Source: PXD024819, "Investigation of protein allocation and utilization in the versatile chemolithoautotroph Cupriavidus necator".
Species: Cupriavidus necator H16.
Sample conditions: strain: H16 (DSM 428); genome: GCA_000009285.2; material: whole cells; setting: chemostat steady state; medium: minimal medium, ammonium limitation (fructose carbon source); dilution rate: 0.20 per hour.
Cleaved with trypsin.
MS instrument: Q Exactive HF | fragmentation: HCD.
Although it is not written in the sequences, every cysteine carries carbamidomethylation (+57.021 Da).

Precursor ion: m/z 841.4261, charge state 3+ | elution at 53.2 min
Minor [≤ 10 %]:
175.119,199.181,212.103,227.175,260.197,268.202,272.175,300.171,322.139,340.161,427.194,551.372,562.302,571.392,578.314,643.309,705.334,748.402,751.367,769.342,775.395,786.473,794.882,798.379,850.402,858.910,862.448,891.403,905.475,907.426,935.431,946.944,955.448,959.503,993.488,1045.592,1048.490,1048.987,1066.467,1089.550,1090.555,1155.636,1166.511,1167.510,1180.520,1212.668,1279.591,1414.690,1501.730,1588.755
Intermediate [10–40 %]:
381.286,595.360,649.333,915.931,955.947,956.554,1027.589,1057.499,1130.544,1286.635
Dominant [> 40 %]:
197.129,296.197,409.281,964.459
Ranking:
1) [Delta:H(2)C(2)]-LGVLWPNQSSQGVHMNVSGGGMLK (confidence 90%)
Modified residues: an acetaldehyde adduct on the N-terminus
Theoretical neutral mass: 2521.2570 Da
Intensity explained: 79%
Stretches of unproven order: L1-G2, G12-V13, G19-M22, L23-K24
Ions assigned: 197.129 = b2, 212.103 = internal PN, 260.197 = y2, 268.202 = a3, 272.175 = internal LW-CO, 296.197 = b3, 300.171 = internal LW, 340.161 = internal PNQ, 381.286 = a4, 409.281 = b4, 427.194 = internal PNQS, 562.302 = y6, 595.360 = b5, 649.333 = y7, 748.402 = y8, 751.367 = y15++, 794.882 = y16++, 850.402 = y17-NH3++, 858.910 = y17++, 862.448 = y9, 907.426 = y18-NH3++, 915.931 = y18++, 955.448 = y19-H2O++, 955.947 = y19-NH3++, 964.459 = y19++, 993.488 = y10, 1048.490 = y20-H2O++, 1048.987 = y20-NH3++, 1057.499 = y20++, 1130.544 = y11, 1286.635 = y13, 1414.690 = y14, 1501.730 = y15, 1588.755 = y16